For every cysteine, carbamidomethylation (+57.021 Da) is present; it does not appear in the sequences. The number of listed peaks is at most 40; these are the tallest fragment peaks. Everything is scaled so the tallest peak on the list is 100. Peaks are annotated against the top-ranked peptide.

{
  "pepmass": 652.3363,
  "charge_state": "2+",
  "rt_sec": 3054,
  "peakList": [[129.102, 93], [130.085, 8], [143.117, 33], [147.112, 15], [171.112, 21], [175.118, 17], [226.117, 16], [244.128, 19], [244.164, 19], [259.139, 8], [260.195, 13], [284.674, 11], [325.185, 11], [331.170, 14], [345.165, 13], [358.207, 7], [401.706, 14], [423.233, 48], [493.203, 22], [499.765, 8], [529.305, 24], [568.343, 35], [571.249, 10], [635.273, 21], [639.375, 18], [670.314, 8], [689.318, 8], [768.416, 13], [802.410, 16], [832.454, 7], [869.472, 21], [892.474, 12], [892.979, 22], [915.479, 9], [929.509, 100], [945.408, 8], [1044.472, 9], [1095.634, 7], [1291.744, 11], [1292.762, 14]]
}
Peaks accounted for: 147.112 y1 +K | 260.195 y2 +L | 832.454 y7 | 929.509 y8 +P | 529.305 y9++ +K | 945.408 b8 | 1044.472 b9 +V | 129.102 y1-H2O | 130.085 y1-NH3 | 571.249 int(PEMNV) | 670.314 int(PEMNVV)
Proposed peptides:
1. MDKPEMNVVLK: 99%
Mods: none | Chemical formula: C56H98N14O17S2 | Bonds covered: 6 of 10 | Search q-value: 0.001 | From protein: Puromycin-sensitive aminopeptidase (NPEPPS, P55786) | Protein positions: 561-571 | Organism: Homo sapiens | Termini: one end was not made by the enzyme | Stretches of unproven order: M1-D2, E5-V8

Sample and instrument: Sample origin: Homo sapiens. Conditions of this sample: material: colon biopsy tissue; clinical group: severe ulcerative colitis; treatment: none (no infliximab history). Digestion protease: trypsin. Acquisition: HCD on Orbitrap Exploris 480.